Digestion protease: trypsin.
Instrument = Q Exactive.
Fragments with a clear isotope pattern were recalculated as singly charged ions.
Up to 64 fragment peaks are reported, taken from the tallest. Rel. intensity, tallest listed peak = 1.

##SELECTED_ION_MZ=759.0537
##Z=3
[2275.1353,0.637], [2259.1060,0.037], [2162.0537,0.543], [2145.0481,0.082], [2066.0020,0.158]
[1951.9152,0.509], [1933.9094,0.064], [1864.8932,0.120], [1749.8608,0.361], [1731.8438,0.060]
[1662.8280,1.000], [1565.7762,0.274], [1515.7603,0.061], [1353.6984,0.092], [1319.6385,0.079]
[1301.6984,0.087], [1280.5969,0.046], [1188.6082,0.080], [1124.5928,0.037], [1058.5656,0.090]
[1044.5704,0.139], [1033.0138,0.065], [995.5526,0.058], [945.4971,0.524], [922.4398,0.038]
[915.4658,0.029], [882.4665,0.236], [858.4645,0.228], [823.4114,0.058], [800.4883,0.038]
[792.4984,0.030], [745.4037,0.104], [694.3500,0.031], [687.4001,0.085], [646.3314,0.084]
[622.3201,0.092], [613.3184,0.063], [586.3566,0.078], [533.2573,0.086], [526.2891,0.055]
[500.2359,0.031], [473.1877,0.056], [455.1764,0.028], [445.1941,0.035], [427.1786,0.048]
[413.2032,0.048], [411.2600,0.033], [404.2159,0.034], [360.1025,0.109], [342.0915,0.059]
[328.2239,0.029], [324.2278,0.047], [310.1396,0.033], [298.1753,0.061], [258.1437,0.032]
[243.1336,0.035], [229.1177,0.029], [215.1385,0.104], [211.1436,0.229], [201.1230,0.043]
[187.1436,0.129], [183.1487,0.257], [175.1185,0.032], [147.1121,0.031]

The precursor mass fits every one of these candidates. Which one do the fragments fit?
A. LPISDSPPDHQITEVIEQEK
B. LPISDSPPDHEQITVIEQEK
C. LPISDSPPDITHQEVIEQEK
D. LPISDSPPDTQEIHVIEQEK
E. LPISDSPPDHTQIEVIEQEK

Answer: D

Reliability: 0.99
Assignments:
y14 1662.83
parent 2275.14
y19 2162.05
y17 1951.92
y15 1749.86
y13 1565.78
a2 183.15
y7 882.47
b2 211.14
y16 1864.89
internal EI-CO 215.14
y6 745.40
y11 1353.70
y4 533.26
y19-NH3 2145.05
y18²⁺ 1033.01
y17-H2O 1933.91
b6 613.32
internal PIS 298.18
y15-H2O 1731.84
y14-NH3²⁺ 823.41
y8 995.55
b5 526.29
internal PISD 413.20
b3 324.23
b12 1280.60
internal IS 201.12
b9 922.44
y9 1124.59
internal EI 243.13
y3 404.22
internal PPD 310.14
b4 411.26
y2-H2O 258.14
internal IEQE 500.24
y1 147.11